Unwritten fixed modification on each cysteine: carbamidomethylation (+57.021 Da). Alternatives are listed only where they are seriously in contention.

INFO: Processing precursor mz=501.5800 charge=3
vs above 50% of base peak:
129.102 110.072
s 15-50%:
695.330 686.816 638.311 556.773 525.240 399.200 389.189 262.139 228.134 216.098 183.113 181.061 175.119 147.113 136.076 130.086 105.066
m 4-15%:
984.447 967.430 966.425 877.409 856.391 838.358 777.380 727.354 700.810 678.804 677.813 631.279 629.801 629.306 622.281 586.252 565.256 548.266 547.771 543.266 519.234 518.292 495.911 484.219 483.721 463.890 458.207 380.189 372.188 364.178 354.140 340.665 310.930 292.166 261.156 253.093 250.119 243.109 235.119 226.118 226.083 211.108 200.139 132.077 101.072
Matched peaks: y1 147.113, y2 262.139, y3 399.200, y6 727.354, y6++ 364.178, y7 856.391, y8 984.447, y9++ 556.773, y10++ 638.311, y11++ 695.330, y11+++ 463.890, b2 228.134, y1-H2O 129.102, y1-NH3 130.086, y8-H2O 966.425, y8-NH3 967.430, y8-H2O++ 483.721, y8-NH3++ 484.219, y9-H2O++ 547.771, y9-NH3++ 548.266, y10-H2O++ 629.306, y10-NH3++ 629.801, y11-NH3++ 686.816, b2-NH3 211.108, b6-NH3++ 380.189, a2 200.139, parent-NH3+++ 495.911, int DH 253.093, int YK 292.166, Q immonium 101.072, H immonium 110.072, Y immonium 136.076
Peptide: LNYKQEGRDHDK [good]
Modifications: none; Mass error: -6.1 ppm; Share of listed intensity explained: 63%; Taxon: Homo sapiens; Precursor neutral mass: 1501.718 Da

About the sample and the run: The sample analysed here came from Homo sapiens. The spectra were recorded with HCD fragmentation.